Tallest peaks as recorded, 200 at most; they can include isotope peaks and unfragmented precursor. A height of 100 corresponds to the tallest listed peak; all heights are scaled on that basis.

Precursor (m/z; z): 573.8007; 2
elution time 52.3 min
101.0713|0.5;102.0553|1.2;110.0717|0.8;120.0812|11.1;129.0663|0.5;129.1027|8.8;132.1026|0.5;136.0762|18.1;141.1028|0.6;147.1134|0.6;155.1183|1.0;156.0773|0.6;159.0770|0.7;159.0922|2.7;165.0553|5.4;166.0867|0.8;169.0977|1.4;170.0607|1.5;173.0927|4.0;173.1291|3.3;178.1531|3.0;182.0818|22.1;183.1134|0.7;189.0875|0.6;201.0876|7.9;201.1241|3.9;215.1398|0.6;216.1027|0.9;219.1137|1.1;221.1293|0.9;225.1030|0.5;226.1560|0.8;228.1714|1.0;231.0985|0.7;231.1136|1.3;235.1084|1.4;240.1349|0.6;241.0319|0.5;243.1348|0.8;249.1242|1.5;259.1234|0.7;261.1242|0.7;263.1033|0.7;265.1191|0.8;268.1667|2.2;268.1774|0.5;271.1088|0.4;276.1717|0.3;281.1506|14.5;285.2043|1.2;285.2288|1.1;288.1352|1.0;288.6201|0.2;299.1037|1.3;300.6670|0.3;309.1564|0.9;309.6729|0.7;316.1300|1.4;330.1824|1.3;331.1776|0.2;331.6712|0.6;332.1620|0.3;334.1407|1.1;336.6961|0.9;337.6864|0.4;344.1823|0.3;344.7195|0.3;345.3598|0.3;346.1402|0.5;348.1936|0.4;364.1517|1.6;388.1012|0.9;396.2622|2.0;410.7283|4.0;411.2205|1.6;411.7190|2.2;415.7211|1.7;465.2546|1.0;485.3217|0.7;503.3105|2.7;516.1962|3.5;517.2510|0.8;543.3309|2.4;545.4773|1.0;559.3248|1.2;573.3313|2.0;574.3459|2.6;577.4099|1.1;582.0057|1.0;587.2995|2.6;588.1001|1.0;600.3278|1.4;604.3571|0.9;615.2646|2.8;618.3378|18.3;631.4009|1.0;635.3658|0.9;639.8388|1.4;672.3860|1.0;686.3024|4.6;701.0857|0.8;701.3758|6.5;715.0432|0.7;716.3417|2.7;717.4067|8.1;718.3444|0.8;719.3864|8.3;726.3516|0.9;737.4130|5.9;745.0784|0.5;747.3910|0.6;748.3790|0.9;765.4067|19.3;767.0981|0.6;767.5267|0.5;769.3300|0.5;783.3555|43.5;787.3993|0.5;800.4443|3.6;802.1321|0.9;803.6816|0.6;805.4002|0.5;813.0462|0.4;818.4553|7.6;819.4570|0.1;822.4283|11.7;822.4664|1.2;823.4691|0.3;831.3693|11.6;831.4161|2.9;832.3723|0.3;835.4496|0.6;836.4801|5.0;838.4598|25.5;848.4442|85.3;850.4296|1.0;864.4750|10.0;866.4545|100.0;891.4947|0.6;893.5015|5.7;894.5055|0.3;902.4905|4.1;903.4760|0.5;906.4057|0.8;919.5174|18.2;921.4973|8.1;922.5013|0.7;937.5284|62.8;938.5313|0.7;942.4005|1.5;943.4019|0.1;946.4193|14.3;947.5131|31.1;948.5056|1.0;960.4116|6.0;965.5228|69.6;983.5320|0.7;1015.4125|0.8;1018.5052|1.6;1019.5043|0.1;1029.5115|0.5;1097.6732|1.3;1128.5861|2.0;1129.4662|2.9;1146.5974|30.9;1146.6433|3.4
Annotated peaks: 120.0812: Imm-F | 136.0762: Imm-Y | 173.1291: internal-TV-28 | 182.0818: y_1 | 183.1134: internal-TV-18 | 201.1241: internal-TV | 219.1137: internal-FA | 221.1293: internal-FT-28 | 231.1136: internal-FT-18 | 235.1084: internal-DF-28 | 249.1242: internal-FT | 263.1033: internal-DF | 268.1774: b_2-17 | 281.1506: y_2 | 285.2043: b_2 | 300.6670: b_5-18(2+) | 309.6729: b_5(2+) | 330.1824: internal-FTV-18 | 334.1407: internal-FAD | 346.1402: internal-DFT-18 | 348.1936: internal-FTV | 364.1517: internal-DFT | 503.3105: b_4 | 600.3278: b_5-18 | 618.3378: b_5 | 737.4130: a_6 | 747.3910: b_6-18 | 748.3790: b_6-17 | 765.4067: b_6 | 838.4598: a_7 | 848.4442: b_7-18 | 866.4545: b_7 | 937.5284: a_8 | 938.5313: a_8 iso1 | 947.5131: b_8-18 | 965.5228: b_8 | 1018.5052: y_8 | 1019.5043: y_8 iso1 | 1146.5974: prec
Leading candidate: KRFADFTVY (confident, 99%)
PTMs: none; Formula: C55H79N13O14; Theoretical neutral mass: 1145.5869 Da; From protein: Protein AATF (AATF, Q9NY61); Protein positions: 354-362; Neutral mass: 1145.587 Da; Stretches of unproven order: F3-A4

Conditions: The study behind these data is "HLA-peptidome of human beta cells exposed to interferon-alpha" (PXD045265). Derived from Homo sapiens. Sample details: strain: ECN90 beta-cell line; material: pancreatic beta cells; treatment: interferon-alpha; fraction: odd HPLC fractions pool. Data were acquired on peptides that had not been treated with a protease. Mass spectrometer used: Q Exactive HF.